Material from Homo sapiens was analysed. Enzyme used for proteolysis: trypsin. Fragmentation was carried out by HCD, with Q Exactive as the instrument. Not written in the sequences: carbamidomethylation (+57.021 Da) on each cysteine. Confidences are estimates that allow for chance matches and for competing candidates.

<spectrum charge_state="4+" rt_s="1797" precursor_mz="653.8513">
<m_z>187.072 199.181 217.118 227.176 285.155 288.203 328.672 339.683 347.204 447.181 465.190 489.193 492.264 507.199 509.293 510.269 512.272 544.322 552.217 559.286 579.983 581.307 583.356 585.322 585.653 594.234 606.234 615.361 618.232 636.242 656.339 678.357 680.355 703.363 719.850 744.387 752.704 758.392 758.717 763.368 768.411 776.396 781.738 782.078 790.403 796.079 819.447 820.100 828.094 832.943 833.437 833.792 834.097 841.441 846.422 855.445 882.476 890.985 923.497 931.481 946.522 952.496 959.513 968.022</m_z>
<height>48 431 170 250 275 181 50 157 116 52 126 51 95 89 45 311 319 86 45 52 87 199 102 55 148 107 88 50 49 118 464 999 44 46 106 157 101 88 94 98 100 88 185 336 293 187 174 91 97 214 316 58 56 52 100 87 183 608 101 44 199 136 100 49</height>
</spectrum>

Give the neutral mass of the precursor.
Using (m/z − 1.00728) × 4, the mass is 2611.376 Da.

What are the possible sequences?
  LLIFWSDRRNPHEVK(carb)PAYATR, probability 90%

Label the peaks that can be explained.
y3 = 347.204; y4 = 510.269; y5 = 581.307; y6 = 678.357; y6++ = 339.683; y11++ = 656.339; y14+++ = 579.983; y18+++ = 758.392; y19+++ = 796.079; b2 = 227.176; b12++ = 768.411; b13++ = 832.943; b14++ = 882.476; b15++ = 968.022; y4-H2O = 492.264; b15-NH3++ = 959.513; a2 = 199.181

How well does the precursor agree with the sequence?
Theoretical m/z 653.8516; mass error -0.4 ppm.

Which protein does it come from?
Prolyl hydroxylase EGLN2 (EGLN2, Q96KS0), residues 347 to 367.